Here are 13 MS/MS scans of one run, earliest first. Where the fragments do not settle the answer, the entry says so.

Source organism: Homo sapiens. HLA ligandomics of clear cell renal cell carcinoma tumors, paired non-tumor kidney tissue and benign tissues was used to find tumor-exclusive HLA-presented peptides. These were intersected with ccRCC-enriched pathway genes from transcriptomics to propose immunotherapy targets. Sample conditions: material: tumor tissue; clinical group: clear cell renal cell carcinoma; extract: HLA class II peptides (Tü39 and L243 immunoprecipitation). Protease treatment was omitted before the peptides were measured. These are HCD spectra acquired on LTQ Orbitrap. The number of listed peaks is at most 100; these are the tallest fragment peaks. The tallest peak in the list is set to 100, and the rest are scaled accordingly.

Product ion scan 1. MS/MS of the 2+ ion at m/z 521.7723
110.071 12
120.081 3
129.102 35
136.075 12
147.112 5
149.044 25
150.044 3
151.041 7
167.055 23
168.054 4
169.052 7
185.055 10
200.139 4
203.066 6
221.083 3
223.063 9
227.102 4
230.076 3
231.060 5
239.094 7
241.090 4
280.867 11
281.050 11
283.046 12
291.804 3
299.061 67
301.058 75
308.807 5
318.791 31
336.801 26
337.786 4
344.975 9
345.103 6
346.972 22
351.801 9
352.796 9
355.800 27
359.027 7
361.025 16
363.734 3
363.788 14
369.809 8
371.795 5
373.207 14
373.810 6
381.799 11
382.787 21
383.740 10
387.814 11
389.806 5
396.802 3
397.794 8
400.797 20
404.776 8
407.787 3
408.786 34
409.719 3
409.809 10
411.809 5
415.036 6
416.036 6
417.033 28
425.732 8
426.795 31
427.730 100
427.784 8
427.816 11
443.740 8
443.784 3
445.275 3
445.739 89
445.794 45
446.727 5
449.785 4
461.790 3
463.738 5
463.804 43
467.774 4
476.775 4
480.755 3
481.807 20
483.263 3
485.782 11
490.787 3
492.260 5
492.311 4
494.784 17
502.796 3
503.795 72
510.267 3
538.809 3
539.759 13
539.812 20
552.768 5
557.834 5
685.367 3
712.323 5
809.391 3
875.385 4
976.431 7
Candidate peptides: none found

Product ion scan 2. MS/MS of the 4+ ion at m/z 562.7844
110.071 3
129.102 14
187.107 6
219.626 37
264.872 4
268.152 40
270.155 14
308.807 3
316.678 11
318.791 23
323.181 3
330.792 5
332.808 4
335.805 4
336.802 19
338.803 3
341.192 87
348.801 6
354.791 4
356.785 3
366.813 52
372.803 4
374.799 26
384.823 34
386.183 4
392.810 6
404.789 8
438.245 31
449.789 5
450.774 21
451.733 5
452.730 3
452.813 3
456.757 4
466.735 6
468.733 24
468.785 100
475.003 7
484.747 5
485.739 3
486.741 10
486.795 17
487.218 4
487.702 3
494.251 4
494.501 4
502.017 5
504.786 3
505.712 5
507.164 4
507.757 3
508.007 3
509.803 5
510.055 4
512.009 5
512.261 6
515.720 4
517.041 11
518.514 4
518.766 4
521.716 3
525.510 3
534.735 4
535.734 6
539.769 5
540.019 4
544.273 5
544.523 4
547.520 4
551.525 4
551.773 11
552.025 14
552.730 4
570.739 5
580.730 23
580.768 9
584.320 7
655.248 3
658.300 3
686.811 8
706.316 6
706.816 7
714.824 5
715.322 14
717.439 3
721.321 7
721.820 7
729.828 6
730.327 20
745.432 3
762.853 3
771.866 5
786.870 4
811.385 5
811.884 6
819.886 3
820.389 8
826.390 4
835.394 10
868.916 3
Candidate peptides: unknown

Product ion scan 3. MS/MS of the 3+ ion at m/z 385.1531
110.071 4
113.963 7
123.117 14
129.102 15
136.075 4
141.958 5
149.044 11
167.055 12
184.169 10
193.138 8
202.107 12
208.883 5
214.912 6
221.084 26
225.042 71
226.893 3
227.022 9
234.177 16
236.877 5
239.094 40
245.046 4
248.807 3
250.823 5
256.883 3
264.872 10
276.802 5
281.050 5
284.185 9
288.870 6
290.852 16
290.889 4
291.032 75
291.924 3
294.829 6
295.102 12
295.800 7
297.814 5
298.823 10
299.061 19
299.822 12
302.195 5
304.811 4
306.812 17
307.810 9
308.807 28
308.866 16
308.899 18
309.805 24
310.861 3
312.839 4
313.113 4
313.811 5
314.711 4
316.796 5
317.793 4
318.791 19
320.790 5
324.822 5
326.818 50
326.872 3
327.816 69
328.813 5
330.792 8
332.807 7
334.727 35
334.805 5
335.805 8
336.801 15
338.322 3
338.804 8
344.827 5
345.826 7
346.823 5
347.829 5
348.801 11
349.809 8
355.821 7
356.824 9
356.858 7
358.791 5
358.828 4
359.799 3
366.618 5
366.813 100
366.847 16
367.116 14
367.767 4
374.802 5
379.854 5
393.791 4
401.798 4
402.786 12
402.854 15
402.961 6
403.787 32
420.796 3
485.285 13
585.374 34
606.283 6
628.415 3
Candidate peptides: no confident match

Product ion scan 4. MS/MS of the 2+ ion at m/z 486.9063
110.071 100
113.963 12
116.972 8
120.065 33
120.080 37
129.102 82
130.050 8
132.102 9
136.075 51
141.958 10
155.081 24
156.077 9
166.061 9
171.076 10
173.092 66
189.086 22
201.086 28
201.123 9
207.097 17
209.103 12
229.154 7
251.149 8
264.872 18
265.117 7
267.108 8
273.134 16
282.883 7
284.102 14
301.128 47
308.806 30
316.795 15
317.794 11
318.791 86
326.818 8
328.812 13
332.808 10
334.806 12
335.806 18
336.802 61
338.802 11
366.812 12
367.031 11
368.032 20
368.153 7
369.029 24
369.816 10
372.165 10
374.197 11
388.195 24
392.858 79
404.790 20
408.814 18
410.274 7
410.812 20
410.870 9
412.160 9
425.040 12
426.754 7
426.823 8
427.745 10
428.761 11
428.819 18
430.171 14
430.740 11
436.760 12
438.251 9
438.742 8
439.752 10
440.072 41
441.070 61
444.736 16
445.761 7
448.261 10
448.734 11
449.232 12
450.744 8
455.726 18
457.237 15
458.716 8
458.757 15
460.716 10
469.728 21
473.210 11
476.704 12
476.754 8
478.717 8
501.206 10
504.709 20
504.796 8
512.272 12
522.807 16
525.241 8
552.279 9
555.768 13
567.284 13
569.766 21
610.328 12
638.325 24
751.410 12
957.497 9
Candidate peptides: unassigned

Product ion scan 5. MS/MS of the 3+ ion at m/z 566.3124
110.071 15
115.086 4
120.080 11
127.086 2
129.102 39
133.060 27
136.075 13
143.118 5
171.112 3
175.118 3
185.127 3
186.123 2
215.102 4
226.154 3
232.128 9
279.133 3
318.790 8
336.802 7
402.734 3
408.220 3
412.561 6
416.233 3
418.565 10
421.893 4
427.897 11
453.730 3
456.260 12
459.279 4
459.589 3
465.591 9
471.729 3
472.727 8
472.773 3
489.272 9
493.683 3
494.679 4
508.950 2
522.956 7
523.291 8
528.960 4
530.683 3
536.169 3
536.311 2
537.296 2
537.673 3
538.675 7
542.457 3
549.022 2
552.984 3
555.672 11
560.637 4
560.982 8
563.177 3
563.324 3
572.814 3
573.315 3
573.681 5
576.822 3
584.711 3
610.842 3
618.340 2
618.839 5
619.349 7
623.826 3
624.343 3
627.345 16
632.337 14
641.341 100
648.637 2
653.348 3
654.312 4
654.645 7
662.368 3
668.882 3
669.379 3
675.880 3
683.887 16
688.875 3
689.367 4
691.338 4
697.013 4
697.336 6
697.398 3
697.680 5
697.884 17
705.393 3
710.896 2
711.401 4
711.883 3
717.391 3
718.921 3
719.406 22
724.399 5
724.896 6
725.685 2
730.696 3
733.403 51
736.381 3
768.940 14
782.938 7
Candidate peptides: {"EKGLFRRGEAHLAVN": "high"}
Explained intensity: 42%
Identified fragments: 641.341 [b(11)^2] | 733.403 [b(13)^2] | 133.060 [y(1)] | 697.884 [b(12)^2] | 110.071 [H immonium] | 632.337 [b(11)-H2O^2] | 120.080 [F immonium] | 232.128 [y(2)] | 782.938 [b(14)^2] | 724.896 [b(13)-NH3^2] | 143.118 [GL-CO internal] | 724.399 [b(13)-H2O^2] | 560.637 [precursor-NH3^3] | 689.367 [b(12)-NH3^2] | 215.102 [y(2)-NH3] | 573.315 [b(10)^2 isotope] | 171.112 [GL internal] | 185.127 [LA internal] | 624.343 [y(6)] | 572.814 [b(10)^2] | 688.875 [b(12)-H2O^2] | 711.883 [y(13)-NH3^2] | 472.773 [b(8)^2] | 186.123 [KG internal] | 537.296 [b(9)^2]

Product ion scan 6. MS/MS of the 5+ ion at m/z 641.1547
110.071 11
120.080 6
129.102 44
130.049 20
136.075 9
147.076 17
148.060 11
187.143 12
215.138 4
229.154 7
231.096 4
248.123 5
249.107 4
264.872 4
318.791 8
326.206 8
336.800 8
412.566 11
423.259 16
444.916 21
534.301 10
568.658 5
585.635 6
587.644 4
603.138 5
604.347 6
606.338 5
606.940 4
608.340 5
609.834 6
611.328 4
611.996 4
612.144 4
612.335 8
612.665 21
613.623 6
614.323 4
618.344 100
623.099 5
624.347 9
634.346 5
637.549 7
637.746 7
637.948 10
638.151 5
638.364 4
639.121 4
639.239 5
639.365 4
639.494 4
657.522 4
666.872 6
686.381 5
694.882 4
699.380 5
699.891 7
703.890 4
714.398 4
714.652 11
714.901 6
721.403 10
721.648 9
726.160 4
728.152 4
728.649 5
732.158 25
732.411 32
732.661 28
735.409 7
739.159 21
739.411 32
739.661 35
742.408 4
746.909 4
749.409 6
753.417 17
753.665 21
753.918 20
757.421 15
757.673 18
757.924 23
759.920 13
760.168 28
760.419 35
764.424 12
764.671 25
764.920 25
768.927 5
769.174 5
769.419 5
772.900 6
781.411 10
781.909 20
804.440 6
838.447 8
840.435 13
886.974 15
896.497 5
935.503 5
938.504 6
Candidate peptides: unidentified

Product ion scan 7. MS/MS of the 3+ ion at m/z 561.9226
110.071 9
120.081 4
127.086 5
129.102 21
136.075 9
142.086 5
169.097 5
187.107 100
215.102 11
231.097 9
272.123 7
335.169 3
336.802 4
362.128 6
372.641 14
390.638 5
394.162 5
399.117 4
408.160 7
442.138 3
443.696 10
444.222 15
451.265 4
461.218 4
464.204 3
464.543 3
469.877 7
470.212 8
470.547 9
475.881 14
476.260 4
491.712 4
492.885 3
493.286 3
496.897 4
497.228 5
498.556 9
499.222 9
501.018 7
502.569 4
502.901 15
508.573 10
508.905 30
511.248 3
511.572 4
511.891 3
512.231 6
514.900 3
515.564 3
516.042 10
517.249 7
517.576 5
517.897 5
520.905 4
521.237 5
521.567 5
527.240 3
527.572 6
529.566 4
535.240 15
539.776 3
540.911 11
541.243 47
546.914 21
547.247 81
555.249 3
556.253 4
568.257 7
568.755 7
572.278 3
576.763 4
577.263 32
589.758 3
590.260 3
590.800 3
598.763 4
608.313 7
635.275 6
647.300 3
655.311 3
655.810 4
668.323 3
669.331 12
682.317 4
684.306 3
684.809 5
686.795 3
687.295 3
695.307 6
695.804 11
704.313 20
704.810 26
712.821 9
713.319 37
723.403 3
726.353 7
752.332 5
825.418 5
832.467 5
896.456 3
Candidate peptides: no reliable match

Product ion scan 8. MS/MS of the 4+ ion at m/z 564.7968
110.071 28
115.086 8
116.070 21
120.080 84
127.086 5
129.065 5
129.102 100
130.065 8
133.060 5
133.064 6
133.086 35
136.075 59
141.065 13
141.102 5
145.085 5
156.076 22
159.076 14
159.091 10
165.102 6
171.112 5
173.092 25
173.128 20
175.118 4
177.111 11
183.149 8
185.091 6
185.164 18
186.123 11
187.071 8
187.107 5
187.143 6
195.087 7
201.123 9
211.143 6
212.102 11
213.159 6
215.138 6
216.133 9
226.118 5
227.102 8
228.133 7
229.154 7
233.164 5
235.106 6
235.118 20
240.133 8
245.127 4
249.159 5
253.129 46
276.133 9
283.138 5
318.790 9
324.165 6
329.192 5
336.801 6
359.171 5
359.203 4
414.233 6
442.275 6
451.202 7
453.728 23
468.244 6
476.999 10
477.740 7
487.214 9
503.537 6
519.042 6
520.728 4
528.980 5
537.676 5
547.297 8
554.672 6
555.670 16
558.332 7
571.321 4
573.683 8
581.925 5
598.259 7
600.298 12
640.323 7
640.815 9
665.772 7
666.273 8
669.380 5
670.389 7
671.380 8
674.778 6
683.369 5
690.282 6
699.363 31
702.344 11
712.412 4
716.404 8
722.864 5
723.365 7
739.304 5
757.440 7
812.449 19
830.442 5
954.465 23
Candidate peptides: {"ADDGKIVIFQSKPEIQYAPH": "high"}
Explained intensity: 39%
Identified fragments: 120.080 [F immonium] | 136.075 [Y immonium] | 253.129 [y(2)] | 699.363 [b(7)] | 110.071 [H immonium] | 954.465 [y(8)] | 156.076 [y(1)] | 235.118 [y(2)-H2O] | 812.449 [b(8)] | 159.076 [a(2)] | 600.298 [b(6)] | 702.344 [PEIQYA internal] | 487.214 [b(5)] | 640.815 [y(11)-NH3^2] | 187.071 [b(2)] | 598.259 [y(5)-NH3] | 477.740 [y(8)^2] | 723.365 [y(12)^2 isotope] | 640.323 [y(11)-H2O^2] | 414.233 [DGKI internal] | 324.165 [y(3)] | 235.106 [b(5)-H2O^2] | 468.244 [PEIQ internal] | 722.864 [y(12)^2]

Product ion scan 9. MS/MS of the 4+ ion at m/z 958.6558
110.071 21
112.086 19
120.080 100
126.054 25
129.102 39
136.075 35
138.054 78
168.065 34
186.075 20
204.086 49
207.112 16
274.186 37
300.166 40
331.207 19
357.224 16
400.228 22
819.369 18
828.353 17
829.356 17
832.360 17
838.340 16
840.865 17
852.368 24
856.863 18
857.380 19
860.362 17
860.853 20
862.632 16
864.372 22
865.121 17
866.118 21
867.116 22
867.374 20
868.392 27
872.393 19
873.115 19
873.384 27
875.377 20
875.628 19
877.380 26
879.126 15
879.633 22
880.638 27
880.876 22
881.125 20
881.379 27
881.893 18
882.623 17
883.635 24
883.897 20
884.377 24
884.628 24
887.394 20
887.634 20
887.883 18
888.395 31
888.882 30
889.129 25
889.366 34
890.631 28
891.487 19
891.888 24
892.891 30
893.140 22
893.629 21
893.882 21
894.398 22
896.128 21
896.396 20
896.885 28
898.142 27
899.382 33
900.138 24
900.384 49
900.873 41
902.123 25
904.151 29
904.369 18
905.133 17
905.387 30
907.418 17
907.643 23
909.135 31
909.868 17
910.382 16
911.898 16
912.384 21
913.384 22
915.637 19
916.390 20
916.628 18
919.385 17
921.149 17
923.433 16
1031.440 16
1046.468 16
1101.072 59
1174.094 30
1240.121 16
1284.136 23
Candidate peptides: unidentified

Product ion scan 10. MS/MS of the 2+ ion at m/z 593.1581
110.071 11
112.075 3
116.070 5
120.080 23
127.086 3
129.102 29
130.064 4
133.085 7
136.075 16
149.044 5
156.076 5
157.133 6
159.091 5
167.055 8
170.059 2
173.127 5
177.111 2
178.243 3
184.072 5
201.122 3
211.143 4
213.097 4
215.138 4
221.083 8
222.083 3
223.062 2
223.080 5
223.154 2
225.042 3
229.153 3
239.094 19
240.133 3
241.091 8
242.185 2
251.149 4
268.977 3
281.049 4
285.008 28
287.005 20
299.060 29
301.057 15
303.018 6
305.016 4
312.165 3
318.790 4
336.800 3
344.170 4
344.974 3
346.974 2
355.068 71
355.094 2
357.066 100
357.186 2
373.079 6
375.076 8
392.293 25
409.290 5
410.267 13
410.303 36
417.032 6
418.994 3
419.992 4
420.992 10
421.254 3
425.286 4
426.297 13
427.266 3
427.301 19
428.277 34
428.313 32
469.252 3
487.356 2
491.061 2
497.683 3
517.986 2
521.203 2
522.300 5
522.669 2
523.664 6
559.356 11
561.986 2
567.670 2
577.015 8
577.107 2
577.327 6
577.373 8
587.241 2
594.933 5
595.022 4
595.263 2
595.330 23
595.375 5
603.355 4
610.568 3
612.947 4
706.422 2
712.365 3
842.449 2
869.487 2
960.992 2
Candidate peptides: unidentified

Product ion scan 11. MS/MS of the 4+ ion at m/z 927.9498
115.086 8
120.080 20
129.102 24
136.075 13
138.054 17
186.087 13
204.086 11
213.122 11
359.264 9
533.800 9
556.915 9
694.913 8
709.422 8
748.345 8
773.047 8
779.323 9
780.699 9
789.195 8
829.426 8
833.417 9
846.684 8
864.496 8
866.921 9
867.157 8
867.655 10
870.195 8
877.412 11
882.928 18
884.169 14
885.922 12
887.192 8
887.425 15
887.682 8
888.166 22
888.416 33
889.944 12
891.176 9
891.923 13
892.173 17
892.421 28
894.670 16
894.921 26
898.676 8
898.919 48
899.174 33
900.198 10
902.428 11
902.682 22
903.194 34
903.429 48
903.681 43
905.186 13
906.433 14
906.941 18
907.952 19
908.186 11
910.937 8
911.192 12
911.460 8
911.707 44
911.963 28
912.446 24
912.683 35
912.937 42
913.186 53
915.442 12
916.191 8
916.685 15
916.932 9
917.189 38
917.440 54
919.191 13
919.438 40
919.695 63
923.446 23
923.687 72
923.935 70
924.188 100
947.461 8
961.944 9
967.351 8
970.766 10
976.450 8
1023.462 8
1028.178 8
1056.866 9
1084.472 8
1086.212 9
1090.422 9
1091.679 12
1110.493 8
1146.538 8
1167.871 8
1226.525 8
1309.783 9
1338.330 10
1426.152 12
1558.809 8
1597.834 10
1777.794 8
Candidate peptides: unknown

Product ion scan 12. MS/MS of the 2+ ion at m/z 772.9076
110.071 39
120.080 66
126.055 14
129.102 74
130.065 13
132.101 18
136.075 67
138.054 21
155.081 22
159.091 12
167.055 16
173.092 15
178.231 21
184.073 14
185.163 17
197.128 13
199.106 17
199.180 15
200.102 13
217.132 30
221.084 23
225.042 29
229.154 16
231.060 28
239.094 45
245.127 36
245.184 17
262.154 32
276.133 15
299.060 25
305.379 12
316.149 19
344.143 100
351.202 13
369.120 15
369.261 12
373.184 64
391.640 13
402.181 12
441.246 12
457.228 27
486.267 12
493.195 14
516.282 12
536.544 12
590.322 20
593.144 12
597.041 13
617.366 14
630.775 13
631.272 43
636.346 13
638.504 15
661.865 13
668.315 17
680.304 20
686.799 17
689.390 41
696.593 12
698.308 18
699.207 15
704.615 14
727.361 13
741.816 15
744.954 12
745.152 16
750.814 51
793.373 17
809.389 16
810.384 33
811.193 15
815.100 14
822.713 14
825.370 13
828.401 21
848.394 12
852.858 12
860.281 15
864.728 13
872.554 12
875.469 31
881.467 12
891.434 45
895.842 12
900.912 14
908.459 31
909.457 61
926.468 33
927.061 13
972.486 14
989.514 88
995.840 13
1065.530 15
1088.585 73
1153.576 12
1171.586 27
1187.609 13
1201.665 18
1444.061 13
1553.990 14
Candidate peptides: {"DDIIVNWVNRTLS": "very high"}
Explained intensity: 20%
Identified fragments: 344.143 [b(3)] | 989.514 [y(8)] | 1088.585 [y(9)] | 689.390 [y(6)] | 875.469 [y(7)] | 231.060 [b(2)] | 457.228 [b(4)] | 590.322 [y(5)] | 316.149 [a(3)] | 1201.665 [y(10)] | 972.486 [y(8)-NH3] | 159.091 [W immonium]

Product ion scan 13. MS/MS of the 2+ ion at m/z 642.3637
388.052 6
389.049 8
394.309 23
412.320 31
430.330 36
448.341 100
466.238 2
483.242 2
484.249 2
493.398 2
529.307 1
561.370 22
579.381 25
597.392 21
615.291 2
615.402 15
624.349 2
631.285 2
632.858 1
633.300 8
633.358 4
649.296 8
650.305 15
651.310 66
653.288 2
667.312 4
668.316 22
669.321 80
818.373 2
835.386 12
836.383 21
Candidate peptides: unknown